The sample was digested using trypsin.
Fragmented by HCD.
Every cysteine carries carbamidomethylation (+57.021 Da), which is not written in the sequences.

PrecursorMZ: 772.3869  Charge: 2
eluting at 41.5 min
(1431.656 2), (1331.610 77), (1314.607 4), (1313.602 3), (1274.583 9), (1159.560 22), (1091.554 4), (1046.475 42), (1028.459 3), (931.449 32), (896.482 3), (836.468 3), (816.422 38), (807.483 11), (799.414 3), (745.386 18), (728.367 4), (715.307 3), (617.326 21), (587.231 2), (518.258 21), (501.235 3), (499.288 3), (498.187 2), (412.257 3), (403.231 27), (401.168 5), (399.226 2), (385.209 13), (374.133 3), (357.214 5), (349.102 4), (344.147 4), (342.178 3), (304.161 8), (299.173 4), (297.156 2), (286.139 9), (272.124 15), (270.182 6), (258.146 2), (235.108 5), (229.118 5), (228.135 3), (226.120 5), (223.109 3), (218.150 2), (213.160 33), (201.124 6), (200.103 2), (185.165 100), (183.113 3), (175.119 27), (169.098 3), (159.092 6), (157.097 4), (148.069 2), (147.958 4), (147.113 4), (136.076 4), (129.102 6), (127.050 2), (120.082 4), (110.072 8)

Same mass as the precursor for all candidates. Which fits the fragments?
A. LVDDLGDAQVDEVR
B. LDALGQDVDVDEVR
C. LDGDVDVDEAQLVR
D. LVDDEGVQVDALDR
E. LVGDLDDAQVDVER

Candidate E.

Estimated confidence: very strong
Assignments:
185.165	a2
1331.610	y12
1046.475	y9
816.422	y7
213.160	b2
931.449	y8
403.231	y3
175.119	y1
1159.560	y10
518.258	y4
617.326	y5
745.386	y6
272.124	int(VGD)
385.209	b4
1274.583	y11
286.139	int(GDL)
304.161	y2
270.182	b3
201.124	int(DL-CO)
129.102	int(VG-CO)
357.214	a4
229.118	int(DL)
401.168	int(GDLD)
157.097	int(VG)
1314.607	y12-H2O iso1
344.147	int(DLD)
299.173	int(AQV)
228.135	int(QV)
1313.602	y12-H2O
501.235	y4-NH3
1028.459	y9-H2O
200.103	int(AQ)